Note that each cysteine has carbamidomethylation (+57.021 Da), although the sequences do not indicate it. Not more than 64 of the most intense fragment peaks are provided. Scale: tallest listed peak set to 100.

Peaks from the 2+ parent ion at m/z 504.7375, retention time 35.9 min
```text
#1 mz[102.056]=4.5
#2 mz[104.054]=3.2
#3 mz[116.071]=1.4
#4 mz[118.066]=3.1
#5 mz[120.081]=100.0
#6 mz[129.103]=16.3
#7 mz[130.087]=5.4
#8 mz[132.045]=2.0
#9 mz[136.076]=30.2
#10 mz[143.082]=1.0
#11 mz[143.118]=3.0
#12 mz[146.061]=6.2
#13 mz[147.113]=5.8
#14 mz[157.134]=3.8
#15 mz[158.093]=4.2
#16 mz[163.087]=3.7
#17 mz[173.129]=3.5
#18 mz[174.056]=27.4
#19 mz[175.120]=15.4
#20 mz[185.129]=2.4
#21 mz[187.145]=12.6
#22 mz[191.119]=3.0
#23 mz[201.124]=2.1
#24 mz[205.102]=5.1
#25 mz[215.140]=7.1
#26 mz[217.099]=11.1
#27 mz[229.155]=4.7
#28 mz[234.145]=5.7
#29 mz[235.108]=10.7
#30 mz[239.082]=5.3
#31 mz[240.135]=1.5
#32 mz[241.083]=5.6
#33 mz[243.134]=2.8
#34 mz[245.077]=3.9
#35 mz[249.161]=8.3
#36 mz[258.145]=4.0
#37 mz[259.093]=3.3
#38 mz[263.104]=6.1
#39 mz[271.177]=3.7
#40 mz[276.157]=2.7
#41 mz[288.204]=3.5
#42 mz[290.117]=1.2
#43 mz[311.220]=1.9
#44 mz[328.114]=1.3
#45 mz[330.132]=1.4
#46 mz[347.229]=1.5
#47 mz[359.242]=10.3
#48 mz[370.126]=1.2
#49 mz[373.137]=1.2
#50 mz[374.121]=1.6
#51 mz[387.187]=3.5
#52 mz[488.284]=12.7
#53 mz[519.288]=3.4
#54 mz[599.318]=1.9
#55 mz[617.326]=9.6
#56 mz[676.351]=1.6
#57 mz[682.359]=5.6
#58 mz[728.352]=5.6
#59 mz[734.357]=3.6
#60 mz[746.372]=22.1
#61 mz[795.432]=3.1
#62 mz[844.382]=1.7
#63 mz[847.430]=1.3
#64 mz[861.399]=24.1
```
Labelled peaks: immonium E 102.056; immonium F 120.081; internal AL-CO 157.134; y1-NH3 158.093; y1 175.120; internal AL 185.129; a2 235.108; internal EE-H2O 241.083; internal DE 245.077; internal EE 259.093; b2 263.104; y2-NH3 271.177; y2 288.204; internal EEA 330.132; y3 359.242; internal DEE 374.121; y4 488.284; y5-H2O 599.318; y5 617.326; y6 746.372; y7 861.399
Peptide candidates:
1) FDEEEALR, confident, 99%
Bond coverage: 7 of 7
From protein: ABC3 transporter permease protein domain-containing protein (HMPREF9195_02081, A0AA87NNP9)
Precursor neutral mass: 1007.460 Da

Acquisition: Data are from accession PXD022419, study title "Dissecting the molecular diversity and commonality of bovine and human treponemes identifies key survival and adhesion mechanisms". Recorded for this sample: organism: Treponema sp. T19; material: cell pellet. Proteolytic enzyme: trypsin. Recorded on Q Exactive.